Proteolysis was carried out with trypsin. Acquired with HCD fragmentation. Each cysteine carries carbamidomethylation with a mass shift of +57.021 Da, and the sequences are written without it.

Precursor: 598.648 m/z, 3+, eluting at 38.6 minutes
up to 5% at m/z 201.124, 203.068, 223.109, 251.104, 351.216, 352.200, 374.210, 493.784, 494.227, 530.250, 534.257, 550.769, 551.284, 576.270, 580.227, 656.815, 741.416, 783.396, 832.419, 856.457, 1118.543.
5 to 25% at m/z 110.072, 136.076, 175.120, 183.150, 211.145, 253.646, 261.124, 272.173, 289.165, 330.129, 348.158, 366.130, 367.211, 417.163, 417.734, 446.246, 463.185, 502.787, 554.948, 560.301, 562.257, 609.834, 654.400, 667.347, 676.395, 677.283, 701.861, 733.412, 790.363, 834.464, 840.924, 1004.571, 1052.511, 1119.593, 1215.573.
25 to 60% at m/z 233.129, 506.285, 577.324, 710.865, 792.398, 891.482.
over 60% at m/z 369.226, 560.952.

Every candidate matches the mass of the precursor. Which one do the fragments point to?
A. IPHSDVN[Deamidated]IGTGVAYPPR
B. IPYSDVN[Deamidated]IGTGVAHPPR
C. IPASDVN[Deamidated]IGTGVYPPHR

Best fit: B
Matches (b and y ions) = 6 for A, 28 for B and 6 for C.

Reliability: confident
Annotated peaks: H immonium = 110.072, Y immonium = 136.076, y1 = 175.120, a2 = 183.150, int. SD = 203.068, b2 = 211.145, int. YS-CO = 223.109, int. PY-CO = 233.129, int. YS = 251.104, y4^2 = 253.646, int. PY = 261.124, y2 = 272.173, y5^2 = 289.165, int. DVN[Deamidated] = 330.129, int. PYS = 348.158, y3-H2O = 351.216, y3-NH3 = 352.200, int. YSD = 366.130, y7^2 = 367.211, y3 = 369.226, b3 = 374.210, int. SDVN[Deamidated] = 417.163, y8^2 = 417.734, y9^2 = 446.246, int. PYSD = 463.185, y10-H2O^2 = 493.784, y10^2 = 502.787, y4 = 506.285, y11^2 = 560.301, y16^3 = 560.952, int. PYSDV = 562.257, b5 = 576.270, y5 = 577.324, y12^2 = 609.834, y13^2 = 667.347, y6 = 676.395, int. PYSDVN[Deamidated] = 677.283, y14-H2O^2 = 701.861, y14^2 = 710.865, y7 = 733.412, y15-H2O^2 = 783.396, b7 = 790.363, y15^2 = 792.398, y8 = 834.464, y16^2 = 840.924, y9 = 891.482, y10 = 1004.571, b11 = 1118.543, y11 = 1119.593